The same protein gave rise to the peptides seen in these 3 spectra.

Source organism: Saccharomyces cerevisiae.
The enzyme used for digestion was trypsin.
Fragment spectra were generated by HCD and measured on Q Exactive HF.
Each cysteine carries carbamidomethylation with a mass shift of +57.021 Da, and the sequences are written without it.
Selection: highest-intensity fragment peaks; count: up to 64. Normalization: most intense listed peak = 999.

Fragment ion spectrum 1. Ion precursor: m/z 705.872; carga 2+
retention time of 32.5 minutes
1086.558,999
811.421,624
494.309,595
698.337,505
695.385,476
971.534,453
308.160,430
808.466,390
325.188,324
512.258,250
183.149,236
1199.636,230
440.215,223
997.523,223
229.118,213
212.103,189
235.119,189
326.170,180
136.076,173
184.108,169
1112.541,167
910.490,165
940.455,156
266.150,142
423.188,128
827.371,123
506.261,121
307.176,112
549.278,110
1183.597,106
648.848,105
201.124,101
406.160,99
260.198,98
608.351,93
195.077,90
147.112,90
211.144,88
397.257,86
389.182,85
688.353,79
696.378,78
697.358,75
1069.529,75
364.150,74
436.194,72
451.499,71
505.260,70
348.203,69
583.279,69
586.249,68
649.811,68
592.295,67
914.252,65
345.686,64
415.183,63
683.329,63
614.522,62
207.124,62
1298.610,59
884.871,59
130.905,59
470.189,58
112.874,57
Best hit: NPIDYLSNPHIK
Probability: 99%
Ions assigned:
y1 147.112
y2 260.198
y3 397.257
y4 494.309
y5 608.351
y6 695.385
y7 808.466
y8 971.534
y9 1086.558
y10 1199.636
y11++ 648.848
b2 212.103
b3 325.188
b4 440.215
y9-NH3 1069.529
b2-NH3 195.077
b3-H2O 307.176
b3-NH3 308.160
b4-NH3 423.188
b5-NH3 586.249
a2 184.108
precursor-NH3++ 697.358
internal PI-CO 183.149
internal LS 201.124
internal PH-CO 207.124
internal PI 211.144
internal ID 229.118
internal PH 235.119
internal PID 326.170
internal PHI 348.203
internal SNPH 436.194
imm Y 136.076

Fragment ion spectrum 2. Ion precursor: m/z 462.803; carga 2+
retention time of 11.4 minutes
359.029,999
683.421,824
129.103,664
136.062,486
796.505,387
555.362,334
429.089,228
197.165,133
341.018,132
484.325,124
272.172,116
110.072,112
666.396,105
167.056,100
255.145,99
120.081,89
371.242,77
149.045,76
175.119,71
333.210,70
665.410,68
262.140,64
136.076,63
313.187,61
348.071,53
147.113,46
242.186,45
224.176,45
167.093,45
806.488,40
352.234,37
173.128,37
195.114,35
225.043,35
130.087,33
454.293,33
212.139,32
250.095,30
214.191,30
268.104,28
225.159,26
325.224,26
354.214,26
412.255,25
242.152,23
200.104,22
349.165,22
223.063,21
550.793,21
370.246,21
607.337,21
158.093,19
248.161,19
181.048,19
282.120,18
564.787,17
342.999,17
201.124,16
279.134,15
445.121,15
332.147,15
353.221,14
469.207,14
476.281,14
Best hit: KIQAIVPR
Probability: 99%
Ions assigned:
y1 175.119
y2 272.172
y3 371.242
y4 484.325
y5 555.362
y6 683.421
y7 796.505
b2 242.186
b3 370.246
y1-NH3 158.093
y2-NH3 255.145
y3-NH3 354.214
y6-NH3 666.396
b2-H2O 224.176
b2-NH3 225.159
b3-H2O 352.234
b3-NH3 353.221
b4-H2O++ 212.139
a2 214.191
precursor-NH3++ 454.293
internal IQA 313.187
internal QAIV 412.255

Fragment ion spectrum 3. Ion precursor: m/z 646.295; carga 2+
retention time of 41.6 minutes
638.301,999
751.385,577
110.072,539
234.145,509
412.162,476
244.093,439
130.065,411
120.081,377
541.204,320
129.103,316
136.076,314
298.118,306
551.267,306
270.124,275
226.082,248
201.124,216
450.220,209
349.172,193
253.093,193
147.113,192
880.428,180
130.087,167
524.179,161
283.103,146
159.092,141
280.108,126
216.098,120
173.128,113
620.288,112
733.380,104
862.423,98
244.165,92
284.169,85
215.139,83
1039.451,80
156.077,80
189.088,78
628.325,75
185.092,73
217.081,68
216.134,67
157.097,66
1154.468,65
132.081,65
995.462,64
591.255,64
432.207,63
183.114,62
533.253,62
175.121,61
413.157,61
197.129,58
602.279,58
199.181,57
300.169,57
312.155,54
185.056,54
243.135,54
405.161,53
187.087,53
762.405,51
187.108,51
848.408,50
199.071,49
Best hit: [Gln->pyro-Glu]-QWNELSTTDSK
Probability: 99%
Ions assigned:
y1 147.113
y2 234.145
y3 349.172
y4 450.220
y5 551.267
y6 638.301
y7 751.385
y8 880.428
b2 298.118
b3 412.162
b4 541.204
y1-H2O 129.103
y1-NH3 130.087
y2-H2O 216.134
y4-H2O 432.207
y5-H2O 533.253
y6-H2O 620.288
y7-H2O 733.380
y8-H2O 862.423
b2-H2O 280.108
b4-NH3 524.179
a2 270.124
internal LS-CO 173.128
internal LS-H2O 183.114
internal ST 189.088
internal TD-H2O 199.071
internal LS 201.124
internal EL-CO 215.139
internal NE-CO 216.098
internal TD 217.081
internal NE-H2O 226.082
internal EL 243.135
internal NE 244.093
internal STTD 405.161
imm W 159.092

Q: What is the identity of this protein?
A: Histone demethylase JHD2 (JHD2, P47156).

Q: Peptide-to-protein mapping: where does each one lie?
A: NPIDYLSNPHIK (16-27), KIQAIVPR (602-609), QWNELSTTDSK (666-676).

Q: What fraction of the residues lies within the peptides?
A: They cover 31 of 728 residues (4%).